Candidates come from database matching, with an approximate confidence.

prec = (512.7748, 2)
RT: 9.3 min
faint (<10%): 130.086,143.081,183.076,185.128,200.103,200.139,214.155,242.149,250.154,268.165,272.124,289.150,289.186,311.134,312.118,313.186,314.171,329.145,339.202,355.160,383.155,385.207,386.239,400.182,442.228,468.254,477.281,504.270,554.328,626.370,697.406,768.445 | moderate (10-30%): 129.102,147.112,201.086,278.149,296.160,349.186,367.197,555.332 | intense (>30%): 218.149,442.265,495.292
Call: QEAAAPAPAAK
Reliability: highly likely, 95%
Alternative assignments: QAEAAPAPAAK (less likely, 5%)
Molecular formula: C44H73N13O15; Theoretical neutral mass: 1023.5349 Da; Bond coverage: 7 of 10; From protein: Dihydrolipoyllysine-residue acetyltransferase component of pyruvate dehydrogenase complex (aceF, P06959); Taxon: Escherichia coli; Neutral mass: 1023.535 Da
Fragment assignments (best match):
ion	m/z
y1	147.11
y2	218.15
y3	289.19
y4	386.24
y6	554.33
y7++	313.19
b3	329.15
b4	400.18
y1-H2O	129.10
y1-NH3	130.09
y2-H2O	200.14
b3-H2O	311.13
b3-NH3	312.12
b4-NH3	383.16
internal-EAA	272.12

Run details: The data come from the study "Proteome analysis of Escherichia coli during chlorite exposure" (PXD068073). The sample was prepared from Escherichia coli. Proteolytic enzyme: trypsin. Instrument used: Orbitrap Astral.